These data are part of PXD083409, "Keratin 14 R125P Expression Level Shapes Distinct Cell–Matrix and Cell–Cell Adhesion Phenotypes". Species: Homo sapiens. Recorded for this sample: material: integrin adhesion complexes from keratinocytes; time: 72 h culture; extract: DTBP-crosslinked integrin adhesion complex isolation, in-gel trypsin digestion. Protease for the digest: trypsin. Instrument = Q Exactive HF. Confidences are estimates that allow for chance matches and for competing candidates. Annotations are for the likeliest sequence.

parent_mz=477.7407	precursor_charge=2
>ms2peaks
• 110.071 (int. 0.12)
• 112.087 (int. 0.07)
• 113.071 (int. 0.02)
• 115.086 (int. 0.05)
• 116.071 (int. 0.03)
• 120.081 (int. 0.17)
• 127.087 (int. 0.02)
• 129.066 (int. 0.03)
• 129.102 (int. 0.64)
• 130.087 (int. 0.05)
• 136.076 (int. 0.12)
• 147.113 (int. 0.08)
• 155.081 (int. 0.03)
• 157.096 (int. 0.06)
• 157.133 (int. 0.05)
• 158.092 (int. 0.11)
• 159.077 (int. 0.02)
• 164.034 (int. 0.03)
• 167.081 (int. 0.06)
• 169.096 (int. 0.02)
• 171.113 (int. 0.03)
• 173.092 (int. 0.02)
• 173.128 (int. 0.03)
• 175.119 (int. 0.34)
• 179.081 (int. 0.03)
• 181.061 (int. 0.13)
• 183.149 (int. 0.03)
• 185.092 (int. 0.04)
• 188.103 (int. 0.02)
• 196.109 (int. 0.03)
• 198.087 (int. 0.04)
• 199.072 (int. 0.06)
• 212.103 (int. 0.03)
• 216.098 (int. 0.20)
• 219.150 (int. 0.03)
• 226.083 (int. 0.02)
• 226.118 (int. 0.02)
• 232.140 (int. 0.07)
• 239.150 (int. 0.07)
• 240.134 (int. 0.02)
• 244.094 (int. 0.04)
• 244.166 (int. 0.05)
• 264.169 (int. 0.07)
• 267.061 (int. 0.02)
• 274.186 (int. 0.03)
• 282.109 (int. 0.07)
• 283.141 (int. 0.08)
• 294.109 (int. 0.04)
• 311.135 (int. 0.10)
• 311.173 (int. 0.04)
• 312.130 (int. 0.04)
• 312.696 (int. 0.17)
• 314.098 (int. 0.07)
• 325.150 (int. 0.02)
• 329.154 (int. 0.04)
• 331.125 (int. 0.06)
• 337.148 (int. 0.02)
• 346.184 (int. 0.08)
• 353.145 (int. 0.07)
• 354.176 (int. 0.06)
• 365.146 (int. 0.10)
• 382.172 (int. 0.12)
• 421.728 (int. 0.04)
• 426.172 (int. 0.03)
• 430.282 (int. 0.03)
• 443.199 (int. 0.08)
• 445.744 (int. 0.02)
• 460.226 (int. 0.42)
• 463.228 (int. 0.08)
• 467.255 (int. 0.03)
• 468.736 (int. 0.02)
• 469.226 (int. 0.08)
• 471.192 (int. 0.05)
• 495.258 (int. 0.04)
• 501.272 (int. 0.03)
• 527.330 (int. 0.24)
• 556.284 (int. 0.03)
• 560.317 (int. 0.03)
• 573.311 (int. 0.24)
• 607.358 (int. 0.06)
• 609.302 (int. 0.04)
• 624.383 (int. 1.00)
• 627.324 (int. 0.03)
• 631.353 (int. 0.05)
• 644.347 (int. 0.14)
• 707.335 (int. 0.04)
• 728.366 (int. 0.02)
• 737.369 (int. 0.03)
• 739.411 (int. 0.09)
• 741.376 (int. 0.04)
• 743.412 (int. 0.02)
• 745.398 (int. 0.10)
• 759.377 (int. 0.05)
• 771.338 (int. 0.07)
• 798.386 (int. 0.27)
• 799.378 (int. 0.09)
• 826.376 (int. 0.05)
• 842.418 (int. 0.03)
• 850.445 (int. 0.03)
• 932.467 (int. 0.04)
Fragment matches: y1 (175.119), y2 (232.140), y3 (346.184), y4 (460.226), y5 (573.311), y6 (644.347), y8 (798.386), b2 (157.096), b4 (311.135), b5 (382.172), b6 (495.258), b7 (609.302), y1-NH3 (158.092), y3-NH3 (329.154), y4-NH3 (443.199), y5-NH3 (556.284), y6-NH3 (627.324), b3-H2O (196.109), a2 (129.102), a4 (283.141), a5 (354.176), precursor-H2O^2 (468.736), precursor-NH3^2 (469.226), int GD(-h2o)A (226.083), int VGD(-h2o)A (325.150), Imm-R-NH3 (112.087)
ID: GVGD(-h2o)AINNGR
Posterior probability: 55%
Precursor neutral mass: 953.467 Da